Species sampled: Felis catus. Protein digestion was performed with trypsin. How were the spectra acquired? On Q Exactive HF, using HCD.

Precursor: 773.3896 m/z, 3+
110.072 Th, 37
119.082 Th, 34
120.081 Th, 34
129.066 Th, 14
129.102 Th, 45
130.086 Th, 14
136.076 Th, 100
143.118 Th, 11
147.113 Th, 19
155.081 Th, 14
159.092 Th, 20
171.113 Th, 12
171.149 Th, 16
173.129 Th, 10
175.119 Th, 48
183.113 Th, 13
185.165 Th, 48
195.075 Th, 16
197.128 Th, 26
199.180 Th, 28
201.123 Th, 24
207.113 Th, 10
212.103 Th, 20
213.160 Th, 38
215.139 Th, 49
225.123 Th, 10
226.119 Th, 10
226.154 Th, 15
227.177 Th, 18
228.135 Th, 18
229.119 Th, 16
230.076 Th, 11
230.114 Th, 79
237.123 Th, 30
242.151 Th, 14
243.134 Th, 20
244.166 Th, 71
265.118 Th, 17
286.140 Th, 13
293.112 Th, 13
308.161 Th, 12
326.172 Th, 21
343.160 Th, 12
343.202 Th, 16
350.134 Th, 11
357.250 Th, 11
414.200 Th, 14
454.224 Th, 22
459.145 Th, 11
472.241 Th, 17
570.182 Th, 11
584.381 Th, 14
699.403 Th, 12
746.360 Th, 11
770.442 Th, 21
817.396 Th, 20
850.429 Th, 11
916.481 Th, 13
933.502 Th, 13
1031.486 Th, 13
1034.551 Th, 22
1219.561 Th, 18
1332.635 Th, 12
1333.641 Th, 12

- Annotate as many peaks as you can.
  - imm. Y, 136.076
- y2, 244.166
- a2, 215.139
- y1-H2O, 129.102
- y9, 1034.551
- b3-H2O, 326.172
- y7, 770.442
- b2, 243.134
- y1, 147.113
- b4, 472.241
- y2-H2O, 226.154
- y5, 584.381
- int ADLN, 414.200
- y1-NH3, 130.086
- y8-NH3, 916.481
- y8, 933.502
- int NDI, 343.160
- y6, 699.403
- int DNND, 459.145
- int YAD, 350.134
- y3, 357.250
- b2-H2O, 225.123

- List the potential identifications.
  {"EITQIQDNNDITYADLNLPK": "99%"}

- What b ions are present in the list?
  b2 and b4.

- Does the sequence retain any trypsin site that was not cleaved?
  Missed sites: 0.

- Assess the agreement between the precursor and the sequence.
  With a calculated m/z of 773.3885, the error comes to +1.4 ppm.

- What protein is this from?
  Ig-like domain-containing protein (SIRPA, A0ABI8ALJ4), residues 426 to 445.